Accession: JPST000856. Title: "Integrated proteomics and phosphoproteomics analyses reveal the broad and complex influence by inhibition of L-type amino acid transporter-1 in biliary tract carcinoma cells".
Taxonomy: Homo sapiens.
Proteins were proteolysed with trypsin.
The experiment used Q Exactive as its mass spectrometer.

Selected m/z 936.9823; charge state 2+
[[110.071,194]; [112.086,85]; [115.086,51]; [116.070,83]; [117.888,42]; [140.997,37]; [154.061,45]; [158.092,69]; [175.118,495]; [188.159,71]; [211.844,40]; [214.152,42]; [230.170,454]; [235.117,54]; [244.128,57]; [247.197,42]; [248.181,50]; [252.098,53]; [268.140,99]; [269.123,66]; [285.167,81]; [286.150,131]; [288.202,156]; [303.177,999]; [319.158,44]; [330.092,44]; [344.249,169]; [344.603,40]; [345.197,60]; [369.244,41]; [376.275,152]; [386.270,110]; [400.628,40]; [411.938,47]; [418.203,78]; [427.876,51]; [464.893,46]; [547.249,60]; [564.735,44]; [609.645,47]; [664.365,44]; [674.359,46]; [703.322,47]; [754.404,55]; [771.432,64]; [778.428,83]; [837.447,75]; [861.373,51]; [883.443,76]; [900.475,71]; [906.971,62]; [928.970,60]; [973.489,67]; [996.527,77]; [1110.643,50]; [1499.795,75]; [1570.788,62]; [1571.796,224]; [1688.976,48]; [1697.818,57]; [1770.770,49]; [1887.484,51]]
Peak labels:
175.118: y1
303.177: y2
418.203: y3
547.249: y4
973.489: y8
386.270: b1
771.432: b4
900.475: b5
1570.788: b11
158.092: y1-NH3
285.167: y2-H2O
286.150: y2-NH3
754.404: b4-NH3
883.443: b5-NH3
996.527: b6-NH3
112.086: imm R-NH3
230.170: intact tag
Ranked matches:
- (+229.16)-RQQEELLAEEN(+0.98)QR (confidence 99%)
Share of listed intensity explained: 50%
Bond coverage: 7 of 12
Order not fixed by the main ion series: Q2-E4, L6-E9